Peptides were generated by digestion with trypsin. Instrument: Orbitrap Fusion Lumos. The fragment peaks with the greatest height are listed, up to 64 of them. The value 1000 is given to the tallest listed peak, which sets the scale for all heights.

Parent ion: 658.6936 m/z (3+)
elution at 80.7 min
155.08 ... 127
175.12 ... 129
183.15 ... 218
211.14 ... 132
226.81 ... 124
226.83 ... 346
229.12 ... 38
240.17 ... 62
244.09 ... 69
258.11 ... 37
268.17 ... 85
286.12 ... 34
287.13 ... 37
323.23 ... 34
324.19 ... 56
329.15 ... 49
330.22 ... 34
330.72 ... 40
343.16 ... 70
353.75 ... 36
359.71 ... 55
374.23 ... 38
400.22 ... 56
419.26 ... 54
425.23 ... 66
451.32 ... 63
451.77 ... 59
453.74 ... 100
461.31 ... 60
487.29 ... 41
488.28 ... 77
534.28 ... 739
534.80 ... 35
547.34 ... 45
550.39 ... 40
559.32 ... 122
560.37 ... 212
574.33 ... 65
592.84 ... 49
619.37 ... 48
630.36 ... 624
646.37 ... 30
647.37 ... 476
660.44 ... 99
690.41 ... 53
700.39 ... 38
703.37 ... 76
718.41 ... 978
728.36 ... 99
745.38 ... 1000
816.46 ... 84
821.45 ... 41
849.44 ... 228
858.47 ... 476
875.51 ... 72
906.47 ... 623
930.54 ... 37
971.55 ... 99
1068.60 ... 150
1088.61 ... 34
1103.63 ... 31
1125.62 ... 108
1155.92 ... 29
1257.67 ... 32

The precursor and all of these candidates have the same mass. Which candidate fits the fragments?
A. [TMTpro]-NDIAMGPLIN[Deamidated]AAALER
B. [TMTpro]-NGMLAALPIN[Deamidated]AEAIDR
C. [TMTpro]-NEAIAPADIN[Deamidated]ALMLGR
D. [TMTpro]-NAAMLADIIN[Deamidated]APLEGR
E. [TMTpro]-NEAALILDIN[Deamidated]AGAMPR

Answer: A, [TMTpro]-NDIAMGPLIN[Deamidated]AAALER. Matched b and y ions per candidate: 16 for A, 2 for B, 3 for C, 2 for D and 2 for E.

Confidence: 0.99
Fragment ions: 155.08 [int(GP)], 175.12 [y1], 183.15 [int(PL-CO)], 211.14 [int(PL)], 229.12 [int(DI)], 258.11 [int(N[Deamidated]AA)], 268.17 [int(GPL)], 286.12 [int(MGP)], 287.13 [y2-NH3], 329.15 [int(N[Deamidated]AAA)], 400.22 [y3-NH3], 419.26 [b1], 488.28 [y4], 534.28 [b2], 534.80 [y10^2+], 559.32 [y5], 619.37 [a3], 630.36 [y6], 647.37 [b3], 690.41 [a4], 700.39 [b4-H2O], 718.41 [b4], 728.36 [y7-NH3], 745.38 [y7], 821.45 [a5], 849.44 [b5], 858.47 [y8], 906.47 [b6], 971.55 [y9], 1068.60 [y10], 1125.62 [y11]